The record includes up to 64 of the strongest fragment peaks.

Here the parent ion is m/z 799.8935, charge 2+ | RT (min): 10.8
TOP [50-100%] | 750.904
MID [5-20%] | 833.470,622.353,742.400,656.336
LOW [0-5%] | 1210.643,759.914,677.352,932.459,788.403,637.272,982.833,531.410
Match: IVS[Phospho]AILRAPS[Phospho]AQGR [60%]
Ion assignments:
750.904 parent-H3PO4²⁺
833.470 b7
677.352 b6

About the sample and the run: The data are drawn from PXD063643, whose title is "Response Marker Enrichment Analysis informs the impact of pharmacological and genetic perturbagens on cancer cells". Species of origin: Homo sapiens. The sample: strain: MV4-11; material: acute myeloid leukaemia cell line cells; health: acute myeloid leukaemia; treatment: cytarabine; dose: 2 µM; time: 2 h; extract: phosphopeptide enrichment (TiO2). Digested with trypsin. Source instrument: Q Exactive.